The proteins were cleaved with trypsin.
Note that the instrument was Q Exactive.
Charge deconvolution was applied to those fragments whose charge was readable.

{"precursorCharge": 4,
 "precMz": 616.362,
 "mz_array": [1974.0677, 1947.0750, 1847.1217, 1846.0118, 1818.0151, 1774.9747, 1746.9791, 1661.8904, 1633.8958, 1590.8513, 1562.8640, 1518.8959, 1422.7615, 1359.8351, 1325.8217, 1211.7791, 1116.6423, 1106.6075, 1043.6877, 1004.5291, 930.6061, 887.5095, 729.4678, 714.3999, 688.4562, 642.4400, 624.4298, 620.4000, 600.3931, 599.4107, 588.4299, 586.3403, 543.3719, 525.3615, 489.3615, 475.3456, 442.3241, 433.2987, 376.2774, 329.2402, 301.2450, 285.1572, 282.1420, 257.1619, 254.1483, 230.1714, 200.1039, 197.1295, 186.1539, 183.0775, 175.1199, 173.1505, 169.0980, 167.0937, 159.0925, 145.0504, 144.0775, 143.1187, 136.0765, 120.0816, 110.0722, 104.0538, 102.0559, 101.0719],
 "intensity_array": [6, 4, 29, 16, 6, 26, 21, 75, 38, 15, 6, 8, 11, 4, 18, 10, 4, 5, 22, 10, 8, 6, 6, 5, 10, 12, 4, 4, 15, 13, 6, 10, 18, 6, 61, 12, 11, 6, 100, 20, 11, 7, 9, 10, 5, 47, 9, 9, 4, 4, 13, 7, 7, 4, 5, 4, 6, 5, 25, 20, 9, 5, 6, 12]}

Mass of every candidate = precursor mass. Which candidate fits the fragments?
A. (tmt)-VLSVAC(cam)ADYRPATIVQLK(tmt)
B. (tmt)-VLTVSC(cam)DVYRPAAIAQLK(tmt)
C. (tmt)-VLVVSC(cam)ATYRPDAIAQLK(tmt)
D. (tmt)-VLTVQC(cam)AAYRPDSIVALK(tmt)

Result: B, (tmt)-VLTVSC(cam)DVYRPAAIAQLK(tmt). Matched b and y ions per candidate: 7 for A, 16 for B, 11 for C and 7 for D.

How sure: very high, 99%
What each peak is:
- 101.0719: immonium Q
- 136.0765: immonium Y
- 169.0980: int PA
- 200.1039: int AQ
- 230.1714: intact tag
- 301.2450: a1
- 329.2402: b1
- 376.2774: y1
- 442.3241: b2
- 489.3615: y2
- 525.3615: b3-H2O
- 543.3719: b3
- 599.4107: y3-H2O
- 600.3931: y3-NH3
- 624.4298: b4-H2O
- 642.4400: b4
- 688.4562: y4
- 729.4678: b5
- 1004.5291: b7
- 1359.8351: y10
- 1422.7615: b10
- 1562.8640: a12
- 1590.8513: b12
- 1633.8958: a13
- 1661.8904: b13
- 1746.9791: a14
- 1774.9747: b14
- 1818.0151: a15
- 1846.0118: b15
- 1974.0677: b16